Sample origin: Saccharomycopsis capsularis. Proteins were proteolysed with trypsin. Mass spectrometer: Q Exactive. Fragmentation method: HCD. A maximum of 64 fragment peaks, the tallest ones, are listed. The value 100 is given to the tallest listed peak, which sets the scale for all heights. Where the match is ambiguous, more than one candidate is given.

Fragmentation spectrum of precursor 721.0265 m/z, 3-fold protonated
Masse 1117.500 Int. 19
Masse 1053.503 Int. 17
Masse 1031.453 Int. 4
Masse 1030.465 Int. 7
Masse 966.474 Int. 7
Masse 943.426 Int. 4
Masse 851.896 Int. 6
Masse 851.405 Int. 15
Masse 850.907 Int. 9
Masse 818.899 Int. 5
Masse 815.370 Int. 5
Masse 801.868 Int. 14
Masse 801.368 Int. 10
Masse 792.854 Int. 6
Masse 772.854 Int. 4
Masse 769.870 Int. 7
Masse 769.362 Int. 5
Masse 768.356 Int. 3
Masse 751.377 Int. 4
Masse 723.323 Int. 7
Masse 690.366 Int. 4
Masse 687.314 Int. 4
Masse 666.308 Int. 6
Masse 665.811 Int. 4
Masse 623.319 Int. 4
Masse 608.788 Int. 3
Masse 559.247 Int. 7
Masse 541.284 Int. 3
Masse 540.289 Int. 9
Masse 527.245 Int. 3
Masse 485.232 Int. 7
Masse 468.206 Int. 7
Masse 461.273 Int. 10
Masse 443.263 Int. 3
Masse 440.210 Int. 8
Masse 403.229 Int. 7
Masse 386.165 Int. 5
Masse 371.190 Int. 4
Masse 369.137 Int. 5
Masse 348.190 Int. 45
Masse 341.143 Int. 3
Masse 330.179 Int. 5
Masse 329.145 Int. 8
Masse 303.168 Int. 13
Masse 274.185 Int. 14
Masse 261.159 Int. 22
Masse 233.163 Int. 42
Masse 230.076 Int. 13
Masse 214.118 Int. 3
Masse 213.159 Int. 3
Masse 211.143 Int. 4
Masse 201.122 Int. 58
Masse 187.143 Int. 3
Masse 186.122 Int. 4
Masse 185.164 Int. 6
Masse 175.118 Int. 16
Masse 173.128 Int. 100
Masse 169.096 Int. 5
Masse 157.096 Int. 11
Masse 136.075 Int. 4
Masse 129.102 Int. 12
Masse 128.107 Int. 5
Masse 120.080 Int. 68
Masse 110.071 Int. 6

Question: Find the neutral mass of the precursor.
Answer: Taking the proton mass 1.00728 off the m/z and then multiplying by 3 gives 2160.058 Da.

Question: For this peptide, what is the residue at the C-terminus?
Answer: That is arginine (R).

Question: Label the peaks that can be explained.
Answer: 173.128 (a2); 120.080 (immonium F); 201.122 (b2); 348.190 (b3); 233.163 (int IF-CO); 261.159 (int IF); 1117.500 (y9); 1053.503 (y9-CH4SO); 175.118 (y1); 851.405 (y15^2+ 13C); 801.868 (y14^2+ 13C); 274.185 (y2); 230.076 (int DN); 129.102 (int VG-CO); 157.096 (int VG); 461.273 (b4); 801.368 (y14^2+); 540.289 (y4); 850.907 (y15^2+); 329.145 (int VDN); 559.247 (y9^2+); 723.323 (y12^2+); 1030.465 (y8); 769.870 (y14-CH4SO^2+ 13C); 966.474 (y8-CH4SO); 403.229 (y3); 110.071 (immonium H); 792.854 (y14-NH3^2+); 666.308 (y11^2+ 13C); 185.164 (int IV-CO); 818.899 (y15-CH4SO^2+); 386.165 (int GVDN); 769.362 (y14-CH4SO^2+); 330.179 (b3-H2O); 815.370 (y6); 623.319 (y5-CH4SO); 772.854 (y13^2+); 665.811 (y11^2+); 371.190 (int VGVD); 943.426 (y7); 687.314 (y5); 186.122 (int NV-CO); 751.377 (y6-CH4SO); 214.118 (int NV); 608.788 (y10^2+); 213.159 (int IV); 443.263 (b4-H2O)

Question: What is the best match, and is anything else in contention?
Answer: SIFIVGVDNVSSQQM[+15.9949]HEVR
ID confidence: 0.99

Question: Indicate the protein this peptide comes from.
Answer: 60S acidic ribosomal protein P0 (DASC09_061210, A0AAV5QWH3, Saccharomycopsis crataegensis), residues 24 to 42.